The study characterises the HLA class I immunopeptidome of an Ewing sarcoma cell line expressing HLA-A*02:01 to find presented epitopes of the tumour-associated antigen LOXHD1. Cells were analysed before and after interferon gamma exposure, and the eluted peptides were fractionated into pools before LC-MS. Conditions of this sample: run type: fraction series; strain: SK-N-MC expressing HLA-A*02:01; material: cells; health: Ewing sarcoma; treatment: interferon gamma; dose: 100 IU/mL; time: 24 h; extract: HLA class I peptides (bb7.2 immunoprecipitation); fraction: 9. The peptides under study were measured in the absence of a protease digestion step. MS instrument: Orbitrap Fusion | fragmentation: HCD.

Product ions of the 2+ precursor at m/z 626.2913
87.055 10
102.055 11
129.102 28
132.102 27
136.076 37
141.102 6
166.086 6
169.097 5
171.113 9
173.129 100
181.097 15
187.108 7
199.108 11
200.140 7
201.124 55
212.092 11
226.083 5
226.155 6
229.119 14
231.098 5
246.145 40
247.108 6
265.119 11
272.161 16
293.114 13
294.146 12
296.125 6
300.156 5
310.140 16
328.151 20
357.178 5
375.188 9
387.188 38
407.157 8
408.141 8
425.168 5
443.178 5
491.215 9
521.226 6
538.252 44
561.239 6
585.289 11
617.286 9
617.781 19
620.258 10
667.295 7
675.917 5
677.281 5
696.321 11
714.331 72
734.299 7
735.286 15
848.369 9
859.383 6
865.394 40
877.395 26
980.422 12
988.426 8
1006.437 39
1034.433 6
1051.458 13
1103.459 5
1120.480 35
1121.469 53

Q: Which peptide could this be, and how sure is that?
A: SLADPTEYENL
Probability correct: 0.99

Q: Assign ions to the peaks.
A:
173.13 a2
714.33 b7
201.12 b2
538.25 y4
865.39 y7
246.15 y2
1006.44 b9
387.19 b4
136.08 Y immonium
1120.48 b10
132.10 y1
877.40 b8
328.15 PTE internal
617.78 parent-NH3^2+
272.16 b3
310.14 PTE-H2O internal
181.10 PT-H2O internal
229.12 y2-NH3
1051.46 y9
293.11 EY internal
980.42 y8
696.32 b7-H2O
199.11 PT internal
102.06 E immonium
585.29 b6
265.12 EY-CO internal
620.26 PTEYE internal
87.06 N immonium
848.37 y7-NH3
171.11 PT-CO internal
491.22 PTEY internal
375.19 y3
617.29 parent-H2O^2+
988.43 b9-H2O
407.16 YEN internal
667.30 y5
734.30 PTEYEN internal
521.23 y4-NH3
1034.43 y9-NH3
859.38 b8-H2O
1103.46 b10-NH3
443.18 DPTE internal
300.16 LAD internal
231.10 TE internal
357.18 y3-H2O

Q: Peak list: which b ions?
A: b2, b3, b4, b6, b7, b8, b9 and b10.

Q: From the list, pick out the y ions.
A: y1, y2, y3, y4, y5, y7, y8 and y9.